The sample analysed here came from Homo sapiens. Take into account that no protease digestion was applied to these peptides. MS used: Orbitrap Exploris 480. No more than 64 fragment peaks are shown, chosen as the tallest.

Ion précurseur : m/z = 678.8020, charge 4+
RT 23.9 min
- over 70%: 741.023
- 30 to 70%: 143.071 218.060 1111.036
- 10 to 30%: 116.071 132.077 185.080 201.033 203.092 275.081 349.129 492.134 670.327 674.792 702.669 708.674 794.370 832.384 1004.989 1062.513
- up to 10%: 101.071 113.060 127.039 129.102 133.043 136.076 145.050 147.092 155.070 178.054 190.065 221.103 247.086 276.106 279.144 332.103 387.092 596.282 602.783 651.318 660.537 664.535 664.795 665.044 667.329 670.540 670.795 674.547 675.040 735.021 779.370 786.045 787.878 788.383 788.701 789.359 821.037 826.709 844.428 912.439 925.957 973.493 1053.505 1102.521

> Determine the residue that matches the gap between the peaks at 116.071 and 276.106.
They sit 160.035 apart, and that matches cysteine (C) with carbamidomethylation (residue mass 160.031).

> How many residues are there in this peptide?
23 residues.

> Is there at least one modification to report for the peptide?
Yes, record carbamidomethylation on C2, carbamidomethylation on C4, carbamidomethylation on C16 and carbamidomethylation on C22.

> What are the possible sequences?
GC(cam)NC(cam)PDGTYLNQKGEC(cam)VRKAQC(cam)P
Reliability: very high, 99%
Lower-ranked matches: nothing close

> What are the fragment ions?
- y19+++, 741.023
- b2+, 218.060
- y19++, 1111.036
- y20+++, 794.370
- internal C(cam)N, 275.081
- y17+++, 670.327
- b4+, 492.134
- y1+, 116.071
- y21+++, 832.384
- y18++, 1062.513
- y18+++, 708.674
- y17++, 1004.989
- p-NH3++++ isotope, 674.792
- y13++ isotope, 788.383
- b3+, 332.103
- Q immonium, 101.071
- a2+, 190.065
- y14++, 844.428
- y15++, 925.957
- y13++, 787.878
- p-NH3++++, 674.547
- p-NH3++++ 2nd isotope, 675.040
- y18-H2O++, 1053.505
- internal C(cam)N-CO, 247.086
- Y immonium, 136.076
- C(cam) immonium, 133.043
- y2+, 276.106
- y13-NH3++, 779.370
- y10++, 602.783
- y16+++, 651.318
- y19-NH3++, 1102.521

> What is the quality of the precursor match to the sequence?
Calculated m/z: 678.7991; error: +4.3 ppm.

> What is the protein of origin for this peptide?
Mucin-6 (MUC6, Q6W4X9), residues 700 to 722.